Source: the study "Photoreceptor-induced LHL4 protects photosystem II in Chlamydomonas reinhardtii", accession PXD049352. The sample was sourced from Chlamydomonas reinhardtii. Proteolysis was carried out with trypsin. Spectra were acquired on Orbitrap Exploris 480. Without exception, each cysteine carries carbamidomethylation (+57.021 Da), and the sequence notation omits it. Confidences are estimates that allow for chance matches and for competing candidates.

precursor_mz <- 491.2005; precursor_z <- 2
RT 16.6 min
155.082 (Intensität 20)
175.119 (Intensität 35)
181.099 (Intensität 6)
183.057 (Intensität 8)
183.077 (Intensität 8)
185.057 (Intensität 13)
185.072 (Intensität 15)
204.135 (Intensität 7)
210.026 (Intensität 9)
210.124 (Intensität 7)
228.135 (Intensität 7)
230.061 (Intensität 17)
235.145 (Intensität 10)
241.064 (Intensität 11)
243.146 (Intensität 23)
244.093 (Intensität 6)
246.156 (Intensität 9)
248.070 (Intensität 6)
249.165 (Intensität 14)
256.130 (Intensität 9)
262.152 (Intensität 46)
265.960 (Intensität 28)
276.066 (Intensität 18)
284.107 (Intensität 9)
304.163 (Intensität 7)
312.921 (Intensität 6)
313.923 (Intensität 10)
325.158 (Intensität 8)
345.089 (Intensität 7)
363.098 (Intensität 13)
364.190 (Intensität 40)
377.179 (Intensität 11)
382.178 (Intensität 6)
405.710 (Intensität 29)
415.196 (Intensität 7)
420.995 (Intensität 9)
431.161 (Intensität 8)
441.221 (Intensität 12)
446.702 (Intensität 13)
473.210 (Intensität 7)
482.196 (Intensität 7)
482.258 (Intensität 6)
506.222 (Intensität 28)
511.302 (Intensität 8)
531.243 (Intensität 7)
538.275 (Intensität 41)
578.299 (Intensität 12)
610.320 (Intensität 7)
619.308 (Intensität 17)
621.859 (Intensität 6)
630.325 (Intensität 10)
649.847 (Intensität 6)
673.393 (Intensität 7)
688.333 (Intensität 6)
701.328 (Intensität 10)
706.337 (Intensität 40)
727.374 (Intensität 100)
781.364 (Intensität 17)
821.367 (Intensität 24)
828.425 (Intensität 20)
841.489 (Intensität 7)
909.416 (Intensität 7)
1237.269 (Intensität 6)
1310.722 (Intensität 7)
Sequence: CDSIEDSR
Conf.: near certain
Could also be: none
Theoretical neutral mass: 980.3869 Da
Precursor error: -0.5 ppm
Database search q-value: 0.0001
From protein: Uncharacterized protein (CHLRE_09g405100v5, A8J1Q4)
Protein positions: 166-173
Protein's organism: Chlamydomonas reinhardtii
Interpreted peaks:
mz,ion
262.152,y2
706.337,y6
175.119,y1
506.222,y4
821.367,y7
276.066,b2
619.308,y5
363.098,b3
377.179,y3
345.089,b3-H2O
482.196,p-H2O 2+
248.070,a2
688.333,y6-H2O